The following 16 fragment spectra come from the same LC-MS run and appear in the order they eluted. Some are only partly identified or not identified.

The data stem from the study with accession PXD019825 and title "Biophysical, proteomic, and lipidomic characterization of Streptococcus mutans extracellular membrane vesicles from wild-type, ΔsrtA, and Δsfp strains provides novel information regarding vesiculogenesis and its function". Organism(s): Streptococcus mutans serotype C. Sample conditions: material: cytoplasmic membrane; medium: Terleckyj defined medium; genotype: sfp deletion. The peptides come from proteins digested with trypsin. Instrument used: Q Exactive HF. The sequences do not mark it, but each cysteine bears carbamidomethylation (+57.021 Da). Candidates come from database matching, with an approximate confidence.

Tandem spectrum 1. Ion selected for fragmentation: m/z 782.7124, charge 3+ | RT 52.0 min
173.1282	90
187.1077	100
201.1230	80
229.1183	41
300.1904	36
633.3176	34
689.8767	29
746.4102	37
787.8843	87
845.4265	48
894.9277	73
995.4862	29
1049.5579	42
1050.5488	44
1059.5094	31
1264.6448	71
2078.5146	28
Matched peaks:
787.8843 → y13^2
894.9277 → y15^2
1059.5094 → y18^2
229.1183 → b2
201.1230 → a2
300.1904 → internal-SLV
Putative peptide: VEESLVDAHYSVLTDNRNER, tentative, 60%

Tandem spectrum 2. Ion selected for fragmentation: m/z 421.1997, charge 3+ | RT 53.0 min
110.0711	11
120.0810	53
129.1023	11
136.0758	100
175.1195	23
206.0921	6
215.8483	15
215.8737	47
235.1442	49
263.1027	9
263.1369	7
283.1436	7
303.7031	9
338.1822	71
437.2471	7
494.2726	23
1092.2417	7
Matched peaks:
175.1195 → y1
338.1822 → y2
437.2471 → y3
494.2726 → y4
263.1369 → b2
235.1442 → a2
263.1027 → internal-FD
120.0810 → imm F
136.0758 → imm Y
Putative peptide: VYFDENGVYR, firm, 99%
Backbone bonds with an ion: 5 of 9 | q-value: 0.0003 | Organism: Streptococcus mutans

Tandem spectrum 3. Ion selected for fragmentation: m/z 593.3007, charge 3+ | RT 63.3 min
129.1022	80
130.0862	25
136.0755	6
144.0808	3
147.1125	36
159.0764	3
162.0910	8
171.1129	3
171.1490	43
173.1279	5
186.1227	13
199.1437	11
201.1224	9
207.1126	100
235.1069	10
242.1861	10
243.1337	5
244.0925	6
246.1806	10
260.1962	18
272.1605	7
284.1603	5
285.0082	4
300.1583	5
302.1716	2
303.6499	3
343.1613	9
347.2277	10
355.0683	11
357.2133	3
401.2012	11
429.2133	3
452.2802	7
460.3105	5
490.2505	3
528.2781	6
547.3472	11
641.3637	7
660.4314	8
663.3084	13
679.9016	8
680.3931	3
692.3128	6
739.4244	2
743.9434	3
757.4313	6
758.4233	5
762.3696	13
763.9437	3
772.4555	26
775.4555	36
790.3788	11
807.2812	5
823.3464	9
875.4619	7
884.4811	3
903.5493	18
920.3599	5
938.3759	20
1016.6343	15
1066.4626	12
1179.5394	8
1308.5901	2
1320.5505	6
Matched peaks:
147.1125 → y1
260.1962 → y2
490.2505 → y4
692.3128 → y6
823.3464 → y7
938.3759 → y8
1066.4626 → y9
1308.5901 → y11
790.3788 → y14^2
199.1437 → b2
357.2133 → b4
129.1022 → y1-18
130.0862 → y1-17
242.1861 → y2-18
920.3599 → y8-18
452.2802 → b5-18
171.1490 → a2
272.1605 → internal-TGL
401.2012 → internal-TGLE
Putative peptide: VVTGLELKDMSDDDLK, firm, 99%
Backbone bonds with an ion: 10 of 15 | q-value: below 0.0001 | Organism: Streptococcus mutans

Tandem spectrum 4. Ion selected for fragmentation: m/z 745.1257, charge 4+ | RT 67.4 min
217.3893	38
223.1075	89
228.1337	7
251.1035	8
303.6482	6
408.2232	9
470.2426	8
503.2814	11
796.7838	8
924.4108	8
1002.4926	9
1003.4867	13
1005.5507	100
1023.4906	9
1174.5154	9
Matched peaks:
408.2232 → y3
1005.5507 → y8
503.2814 → y8^2
251.1035 → b2
1174.5154 → b11
223.1075 → a2
228.1337 → internal-QV
470.2426 → internal-PMLQ
Putative peptide: SYNDIAGHSTQVVQGNTTVPMLQKFNK, tentative, 60%

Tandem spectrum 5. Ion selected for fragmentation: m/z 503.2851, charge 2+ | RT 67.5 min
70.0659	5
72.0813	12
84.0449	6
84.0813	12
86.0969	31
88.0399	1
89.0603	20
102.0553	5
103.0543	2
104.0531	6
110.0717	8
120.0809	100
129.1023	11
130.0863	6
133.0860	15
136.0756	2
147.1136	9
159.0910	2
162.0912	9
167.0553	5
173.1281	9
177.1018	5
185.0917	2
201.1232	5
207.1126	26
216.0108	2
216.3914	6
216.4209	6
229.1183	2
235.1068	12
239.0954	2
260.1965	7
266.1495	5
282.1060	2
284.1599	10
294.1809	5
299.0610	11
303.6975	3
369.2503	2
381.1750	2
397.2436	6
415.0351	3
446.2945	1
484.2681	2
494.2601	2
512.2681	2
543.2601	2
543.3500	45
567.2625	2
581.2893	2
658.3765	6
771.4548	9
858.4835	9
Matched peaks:
147.1136 → y1
260.1965 → y2
446.2945 → y4
543.3500 → y5
658.3765 → y6
771.4548 → y7
858.4835 → y8
235.1068 → b2
129.1023 → y1-18
130.0863 → y1-17
207.1126 → a2
173.1281 → internal-SL-28
185.0917 → internal-PS
201.1232 → internal-SL
229.1183 → internal-LD
266.1495 → internal-PSV-18
284.1599 → internal-PSV
397.2436 → internal-PSVI
70.0659 → imm P
72.0813 → imm V
84.0813 → imm K-17
86.0969 → imm L/I
88.0399 → imm D
120.0809 → imm F
Putative peptide: FSLDPSVIK, firm, 99%
Backbone bonds with an ion: 7 of 8 | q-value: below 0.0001 | Organism: Streptococcus mutans

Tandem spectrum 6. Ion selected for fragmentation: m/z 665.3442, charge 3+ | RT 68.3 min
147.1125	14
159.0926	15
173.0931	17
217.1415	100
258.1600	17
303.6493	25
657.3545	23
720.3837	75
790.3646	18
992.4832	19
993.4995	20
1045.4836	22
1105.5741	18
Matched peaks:
147.1125 → y1
720.3837 → y7
992.4832 → y10
1105.5741 → y11
173.0931 → b2
790.3646 → b7
Putative peptide: TAQQFDVVISNASSTQGIK, good, 90%
Backbone bonds with an ion: 6 of 18 | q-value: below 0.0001 | Organism: Streptococcus mutans

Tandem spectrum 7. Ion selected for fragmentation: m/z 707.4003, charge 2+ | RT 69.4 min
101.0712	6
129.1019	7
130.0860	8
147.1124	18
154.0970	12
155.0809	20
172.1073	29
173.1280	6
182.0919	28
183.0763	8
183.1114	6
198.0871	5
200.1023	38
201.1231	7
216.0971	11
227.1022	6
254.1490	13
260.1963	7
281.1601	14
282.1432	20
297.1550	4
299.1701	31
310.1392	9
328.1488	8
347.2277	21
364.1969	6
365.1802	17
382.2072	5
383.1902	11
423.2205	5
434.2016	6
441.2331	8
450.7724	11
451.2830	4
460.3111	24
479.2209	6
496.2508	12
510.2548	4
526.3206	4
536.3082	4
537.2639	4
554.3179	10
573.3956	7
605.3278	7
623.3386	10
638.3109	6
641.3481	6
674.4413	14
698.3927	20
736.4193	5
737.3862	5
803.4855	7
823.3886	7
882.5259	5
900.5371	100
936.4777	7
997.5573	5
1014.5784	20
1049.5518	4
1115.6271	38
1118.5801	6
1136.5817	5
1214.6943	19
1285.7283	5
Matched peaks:
147.1124 → y1
260.1963 → y2
347.2277 → y3
460.3111 → y4
573.3956 → y5
674.4413 → y6
803.4855 → y7
900.5371 → y8
450.7724 → y8^2
1014.5784 → y9
1115.6271 → y10
1214.6943 → y11
1285.7283 → y12
200.1023 → b2
299.1701 → b3
129.1019 → y1-18
130.0860 → y1-17
882.5259 → y8-18
997.5573 → y9-17
182.0919 → b2-18
183.0763 → b2-17
281.1601 → b3-18
282.1432 → b3-17
382.2072 → b4-18
383.1902 → b4-17
496.2508 → b5-18
823.3886 → b8-18
936.4777 → b9-18
1049.5518 → b10-18
1136.5817 → b11-18
101.0712 → a1
172.1073 → a2
698.3927 → precursor-18^2
173.1280 → internal-VT-28
183.1114 → internal-VT-18
198.0871 → internal-TN-18
201.1231 → internal-VT
216.0971 → internal-TN
227.1022 → internal-PE
310.1392 → internal-PET-18
328.1488 → internal-PET
441.2331 → internal-PETI
554.3179 → internal-PETIL
641.3481 → internal-PETILS
Putative peptide: QAVTNPETILSIK, firm, 99%
Backbone bonds with an ion: 12 of 12 | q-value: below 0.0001 | Organism: Streptococcus mutans

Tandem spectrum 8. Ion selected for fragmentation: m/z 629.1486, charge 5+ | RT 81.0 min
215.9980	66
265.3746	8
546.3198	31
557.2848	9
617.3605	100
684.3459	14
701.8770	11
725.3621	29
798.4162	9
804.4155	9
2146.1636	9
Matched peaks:
546.3198 → y5
617.3605 → y6
701.8770 → b13^2
Putative peptide: KLVFSDASDTKPLPKLEQAAANSLAAQSLK, tentative, 60%

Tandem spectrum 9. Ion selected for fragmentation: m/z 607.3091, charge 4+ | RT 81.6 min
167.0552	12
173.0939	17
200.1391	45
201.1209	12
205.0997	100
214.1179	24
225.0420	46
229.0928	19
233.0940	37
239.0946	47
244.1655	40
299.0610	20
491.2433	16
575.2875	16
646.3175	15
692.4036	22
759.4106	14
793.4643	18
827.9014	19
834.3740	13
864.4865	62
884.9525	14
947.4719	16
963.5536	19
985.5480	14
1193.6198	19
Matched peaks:
692.4036 → y5
864.4865 → y7
963.5536 → y8
827.9014 → y14^2
233.0940 → b2
200.1391 → y3-17^2
205.0997 → a2
201.1209 → internal-IS
214.1179 → internal-VN
229.0928 → internal-NN
Putative peptide: TMVNNVISMDKDDVATFEKLR, good, 90%
Backbone bonds with an ion: 5 of 20 | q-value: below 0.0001 | Organism: Streptococcus mutans

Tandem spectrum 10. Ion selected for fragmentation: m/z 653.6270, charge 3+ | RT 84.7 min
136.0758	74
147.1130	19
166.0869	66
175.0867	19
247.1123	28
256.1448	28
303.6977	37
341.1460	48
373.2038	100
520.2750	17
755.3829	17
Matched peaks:
147.1130 → y1
373.2038 → y3
520.2750 → y4
247.1123 → b2
341.1460 → internal-PDQ
136.0758 → imm Y
Putative peptide: VM(+15.99)ADWVPDQM(+15.99)YAFPEK, good, 90%
Backbone bonds with an ion: 4 of 15 | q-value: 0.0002 | Organism: Streptococcus mutans

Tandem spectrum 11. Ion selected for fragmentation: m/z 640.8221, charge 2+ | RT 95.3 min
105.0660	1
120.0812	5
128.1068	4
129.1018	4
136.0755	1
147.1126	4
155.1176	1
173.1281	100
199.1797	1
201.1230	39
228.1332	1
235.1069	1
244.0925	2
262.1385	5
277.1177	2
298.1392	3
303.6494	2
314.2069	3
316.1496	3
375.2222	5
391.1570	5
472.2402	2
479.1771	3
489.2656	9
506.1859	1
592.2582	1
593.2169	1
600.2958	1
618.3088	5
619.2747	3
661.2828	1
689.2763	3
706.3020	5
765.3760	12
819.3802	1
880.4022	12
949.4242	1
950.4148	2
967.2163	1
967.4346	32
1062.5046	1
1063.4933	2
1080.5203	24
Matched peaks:
147.1126 → y1
262.1385 → y2
375.2222 → y3
489.2656 → y4
618.3088 → y5
765.3760 → y6
880.4022 → y7
967.4346 → y8
1080.5203 → y9
201.1230 → b2
314.2069 → b3
129.1018 → y1-18
472.2402 → y4-17
600.2958 → y5-18
949.4242 → y8-18
950.4148 → y8-17
1062.5046 → y9-18
1063.4933 → y9-17
173.1281 → a2
228.1332 → internal-NL
244.0925 → internal-EN
277.1177 → internal-FE
298.1392 → internal-LSD-18
316.1496 → internal-LSD
391.1570 → internal-FEN
479.1771 → internal-SDFE
506.1859 → internal-DFEN
120.0812 → imm F
Putative peptide: SILSDFENLDK, firm, 99%
Backbone bonds with an ion: 9 of 10 | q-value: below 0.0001 | Organism: Streptococcus mutans

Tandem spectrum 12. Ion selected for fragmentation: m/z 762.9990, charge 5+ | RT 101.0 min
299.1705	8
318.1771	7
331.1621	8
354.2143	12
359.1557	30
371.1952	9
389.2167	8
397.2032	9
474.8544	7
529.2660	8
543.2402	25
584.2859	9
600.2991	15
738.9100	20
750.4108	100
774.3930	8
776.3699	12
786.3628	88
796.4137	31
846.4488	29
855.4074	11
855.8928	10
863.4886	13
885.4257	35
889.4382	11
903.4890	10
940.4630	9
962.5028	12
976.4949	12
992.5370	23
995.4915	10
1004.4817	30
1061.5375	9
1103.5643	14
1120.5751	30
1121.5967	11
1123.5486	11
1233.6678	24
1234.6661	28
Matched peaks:
397.2032 → y3
750.4108 → y6
863.4886 → y7
992.5370 → y8
1233.6678 → y10
738.9100 → y13^2
796.4137 → y14^2
529.2660 → b5
600.2991 → b6
786.3628 → b8
885.4257 → b9
855.4074 → b16^2
940.4630 → b18^2
1004.4817 → b19^2
318.1771 → y5-18^2
1103.5643 → y9-17
995.4915 → b19-18^2
299.1705 → internal-QLG
331.1621 → internal-STAA
354.2143 → internal-PQK
359.1557 → internal-TAAD
543.2402 → internal-PSTAAD
1234.6661 → y10 13C
Putative peptide: KDPSTAADVFSLPHDQLGQLVDSGVIQEIPQKYSK, good, 90%
Backbone bonds with an ion: 14 of 34 | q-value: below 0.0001 | Organism: Streptococcus mutans

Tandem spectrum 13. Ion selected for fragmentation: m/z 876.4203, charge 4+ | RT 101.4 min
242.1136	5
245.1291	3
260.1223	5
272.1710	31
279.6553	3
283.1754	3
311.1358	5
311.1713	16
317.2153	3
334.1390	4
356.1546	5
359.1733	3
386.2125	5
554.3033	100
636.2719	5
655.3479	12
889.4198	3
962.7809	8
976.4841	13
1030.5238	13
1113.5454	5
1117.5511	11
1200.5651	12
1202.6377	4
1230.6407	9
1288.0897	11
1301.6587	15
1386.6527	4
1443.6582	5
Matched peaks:
317.2153 → y3
976.4841 → y9
1113.5454 → y10
1200.5651 → y11
1386.6527 → y12
1288.0897 → y21^2
260.1223 → b3
242.1136 → b3-18
356.1546 → b4-18
Putative peptide: SATNPFPNVPKFDQSWNWWSHSQVETDAVK, tentative, 60%

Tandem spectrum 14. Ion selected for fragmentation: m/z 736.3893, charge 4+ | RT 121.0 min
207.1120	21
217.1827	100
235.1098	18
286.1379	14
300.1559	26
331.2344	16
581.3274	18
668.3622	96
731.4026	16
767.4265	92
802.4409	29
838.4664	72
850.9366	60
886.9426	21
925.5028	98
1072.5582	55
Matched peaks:
331.2344 → y3
581.3274 → y5
668.3622 → y6
767.4265 → y7
838.4664 → y8
925.5028 → y9
1072.5582 → y10
300.1559 → b3
850.9366 → b17^2
207.1120 → internal-FS-28
235.1098 → internal-FS
286.1379 → internal-AVD
Putative peptide: VAEATELTKKDSAAAVDAVFSAVSSYLAK, good, 90%
Backbone bonds with an ion: 9 of 28 | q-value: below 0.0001 | Organism: Streptococcus mutans

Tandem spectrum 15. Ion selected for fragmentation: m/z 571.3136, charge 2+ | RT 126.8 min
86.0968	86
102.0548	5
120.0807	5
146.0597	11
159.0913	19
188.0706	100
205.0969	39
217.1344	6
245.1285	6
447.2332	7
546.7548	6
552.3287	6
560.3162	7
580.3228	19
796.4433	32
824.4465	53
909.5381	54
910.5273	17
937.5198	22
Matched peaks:
205.0969 → y1
580.3228 → b4
824.4465 → b6
937.5198 → b7
552.3287 → a4
909.5381 → a7
217.1344 → internal-FP-28
245.1285 → internal-FP
86.0968 → imm L/I
120.0807 → imm F
159.0913 → imm W
Putative peptide: YRLFPFIW, good, 90%
Backbone bonds with an ion: 3 of 7 | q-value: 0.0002 | Organism: Streptococcus mutans

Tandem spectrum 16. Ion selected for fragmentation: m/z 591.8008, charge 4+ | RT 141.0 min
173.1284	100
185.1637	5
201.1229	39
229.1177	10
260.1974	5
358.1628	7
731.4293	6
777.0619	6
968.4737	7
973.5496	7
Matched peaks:
260.1974 → y2
731.4293 → y6
973.5496 → y8
968.4737 → y15^2
201.1229 → b2
173.1284 → a2
229.1177 → internal-VE
358.1628 → internal-VEE
Putative peptide: SLVEEMWQEMKEIEKDVLK, good, 90%
Backbone bonds with an ion: 5 of 18 | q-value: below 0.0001 | Organism: Streptococcus mutans